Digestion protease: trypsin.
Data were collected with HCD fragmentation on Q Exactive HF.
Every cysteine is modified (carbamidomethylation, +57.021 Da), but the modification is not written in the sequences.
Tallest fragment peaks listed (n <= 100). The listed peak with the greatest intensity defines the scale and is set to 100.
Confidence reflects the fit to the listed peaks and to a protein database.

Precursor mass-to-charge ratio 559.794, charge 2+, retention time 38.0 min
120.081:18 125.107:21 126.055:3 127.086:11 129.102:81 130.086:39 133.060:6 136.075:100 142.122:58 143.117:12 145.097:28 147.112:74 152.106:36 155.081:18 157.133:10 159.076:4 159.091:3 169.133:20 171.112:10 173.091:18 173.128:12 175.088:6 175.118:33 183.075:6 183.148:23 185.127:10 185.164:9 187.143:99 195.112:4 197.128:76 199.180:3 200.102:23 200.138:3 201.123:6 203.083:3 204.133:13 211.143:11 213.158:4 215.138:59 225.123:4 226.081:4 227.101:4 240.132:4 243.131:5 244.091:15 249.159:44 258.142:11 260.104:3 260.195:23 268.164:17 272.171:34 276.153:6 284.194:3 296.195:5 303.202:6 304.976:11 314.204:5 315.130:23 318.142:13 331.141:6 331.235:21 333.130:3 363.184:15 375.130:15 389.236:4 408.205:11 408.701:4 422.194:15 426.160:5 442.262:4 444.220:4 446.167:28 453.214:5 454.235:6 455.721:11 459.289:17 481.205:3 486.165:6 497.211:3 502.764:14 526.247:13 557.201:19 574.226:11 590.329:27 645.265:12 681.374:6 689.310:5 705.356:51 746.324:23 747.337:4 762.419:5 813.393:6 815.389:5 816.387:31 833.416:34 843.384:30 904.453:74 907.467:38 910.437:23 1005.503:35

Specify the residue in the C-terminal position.
It is lysine (K).

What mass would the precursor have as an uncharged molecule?
The m/z less the proton mass (1.00728), all multiplied by 2, is 1117.573 Da.

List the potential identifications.
1) LTAQDMQAIK - 99%

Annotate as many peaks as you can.
147.11: y1
260.20: y2
331.24: y3
459.29: y4
590.33: y5
705.36: y6
833.42: y7
904.45: y8
1005.50: y9
215.14: b2
129.10: y1-H2O
130.09: y1-NH3
314.20: y3-NH3
442.26: y4-NH3
816.39: y7-NH3
408.21: y7-H2O++
408.70: y7-NH3++
444.22: y8-NH3++
197.13: b2-H2O
268.16: b3-H2O
187.14: a2
315.13: AQD internal
331.14: MQA internal
375.13: QDM internal
446.17: AQDM internal

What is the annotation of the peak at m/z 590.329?
At m/z 590.329 the ion is y5, which denotes the last 5 residues (MQAIK), charge 1+.

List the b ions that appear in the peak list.
b2.

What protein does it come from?
Peroxisome assembly protein 12 (Pex12, Q8VC48), residues 203 to 212; it is shared, with other genes numbering 1.